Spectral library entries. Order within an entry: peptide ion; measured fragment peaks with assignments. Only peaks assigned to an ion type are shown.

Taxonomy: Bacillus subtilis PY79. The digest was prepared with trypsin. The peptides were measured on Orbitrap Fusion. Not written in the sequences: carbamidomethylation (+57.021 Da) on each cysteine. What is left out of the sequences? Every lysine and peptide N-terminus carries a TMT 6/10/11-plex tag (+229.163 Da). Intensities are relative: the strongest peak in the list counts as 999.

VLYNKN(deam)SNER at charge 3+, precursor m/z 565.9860
(112.088, 22) (imm R-NH3), (136.076, 41) (imm Y)
(158.093, 37) (y1-NH3), (175.119, 218) (y1)
(230.171, 391) (cleaved tag), (287.136, 22) (y2-NH3)
(301.244, 137) (a1), (304.162, 23) (y2)
(329.240, 194) (b1), (401.179, 25) (y3-NH3)
(442.324, 159) (b2), (487.227, 21) (y4-H2O)
(488.212, 34) (y4-NH3), (505.238, 667) (y4)
(546.287, 27) (y7++), (560.316, 21) (prec-NH3+++)
(587.339, 32) (int. NKN(deam)), (602.255, 26) (y5-H2O)
(603.240, 28) (y5-NH3), (605.388, 82) (b3)
(620.266, 121) (y5), (719.432, 61) (b4)
(750.401, 34) (int. YNKN(deam)), (1048.695, 66) (a5)
(1059.661, 30) (b5-NH3), (1076.691, 132) (b5)
(1191.718, 440) (b6), (1254.624, 105) (y8)
(1278.748, 65) (b7), (1364.800, 31) (a8)
(1367.706, 164) (y9), (1392.793, 90) (b8)
(1695.948, 999) (prec)
Assignment confidence: confident, 99%

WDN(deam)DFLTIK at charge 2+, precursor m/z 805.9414
(120.081, 177) (imm F), (230.171, 999) (cleaved tag)
(376.277, 497) (y1), (388.256, 71) (a1)
(416.251, 89) (b1), (489.361, 137) (y2)
(531.278, 260) (b2), (590.410, 131) (y3)
(646.306, 366) (b3), (703.494, 57) (y4)
(761.333, 193) (b4), (850.562, 113) (y5)
(880.407, 43) (a5), (908.403, 55) (b5)
(965.591, 184) (y6), (993.494, 64) (a6)
(1021.486, 78) (b6), (1080.618, 82) (y7)
(1104.522, 63) (b7-H2O), (1122.532, 31) (b7)
(1195.645, 41) (y8), (1235.628, 31) (b8)
(1610.890, 283) (prec)
Assignment confidence: confident, 99%

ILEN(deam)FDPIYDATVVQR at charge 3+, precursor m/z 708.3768
(120.081, 383) (imm F), (136.076, 155) (imm Y)
(175.120, 121) (y1), (183.150, 173) (int. PI-CO)
(185.093, 44) (int. DP-CO), (211.145, 50) (int. PI)
(213.088, 93) (int. DP), (230.171, 310) (cleaved tag)
(263.104, 55) (int. N(deam)F), (315.261, 51) (a1)
(343.256, 118) (b1), (402.248, 55) (y3)
(456.340, 94) (b2), (501.316, 54) (y4)
(585.383, 122) (b3), (602.364, 99) (y5)
(673.402, 271) (y6), (700.411, 469) (b4)
(788.429, 251) (y7), (847.479, 111) (b5)
(944.495, 67) (b6-H2O), (951.492, 538) (y8)
(962.506, 999) (b6), (1059.558, 105) (b7)
(1064.576, 81) (y9), (1161.628, 90) (y10)
(1172.642, 41) (b8)
Assignment confidence: confident, 99%